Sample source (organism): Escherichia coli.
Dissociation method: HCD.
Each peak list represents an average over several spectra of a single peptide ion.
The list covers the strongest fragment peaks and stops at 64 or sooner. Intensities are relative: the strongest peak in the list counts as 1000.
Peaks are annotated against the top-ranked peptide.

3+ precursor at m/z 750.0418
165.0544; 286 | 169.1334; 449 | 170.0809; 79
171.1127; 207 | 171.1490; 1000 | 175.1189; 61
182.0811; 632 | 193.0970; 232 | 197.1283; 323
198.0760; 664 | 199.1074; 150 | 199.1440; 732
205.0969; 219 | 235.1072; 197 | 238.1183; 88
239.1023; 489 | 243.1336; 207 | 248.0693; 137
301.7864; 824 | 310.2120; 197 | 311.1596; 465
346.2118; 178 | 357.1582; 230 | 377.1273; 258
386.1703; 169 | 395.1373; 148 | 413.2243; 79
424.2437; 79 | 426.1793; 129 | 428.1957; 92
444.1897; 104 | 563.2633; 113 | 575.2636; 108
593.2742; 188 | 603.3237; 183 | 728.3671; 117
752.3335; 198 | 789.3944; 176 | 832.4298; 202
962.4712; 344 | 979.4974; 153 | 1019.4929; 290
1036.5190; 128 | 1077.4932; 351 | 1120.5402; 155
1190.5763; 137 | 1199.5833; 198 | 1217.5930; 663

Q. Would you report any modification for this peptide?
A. Yes. Modification entry: carbamidomethylation on C5.

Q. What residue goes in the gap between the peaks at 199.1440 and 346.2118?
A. Taking the difference yields 147.0678, in agreement with phenylalanine (F), residue mass 147.0684.

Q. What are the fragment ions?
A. {"182.0811": "y1", "239.1023": "y2", "386.1703": "y3", "752.3335": "y6", "962.4712": "y8", "1019.4929": "y9", "1120.5402": "y10", "1217.5930": "y11", "199.1440": "b2", "346.2118": "b3", "593.2742": "b5", "789.3944": "b7", "1199.5833": "y11-H2O", "575.2636": "b5-H2O", "171.1490": "a2", "169.1334": "internal PV-CO", "171.1127": "internal PT-CO", "197.1283": "internal PV", "199.1074": "internal PT", "205.0969": "internal FG", "235.1072": "internal FS", "243.1336": "internal LE", "248.0693": "internal SC(+57.02)", "310.2120": "internal PVL", "357.1582": "internal C(+57.02)PV", "377.1273": "internal FSC(+57.02)-H2O", "395.1373": "internal FSC(+57.02)", "444.1897": "internal SC(+57.02)PV", "603.3237": "internal PTGPLH"}

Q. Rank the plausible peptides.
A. VVFSC(+57.02)PVLEPTGPLHTQFGY (99%)

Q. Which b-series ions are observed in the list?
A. b2, b3, b5 and b7.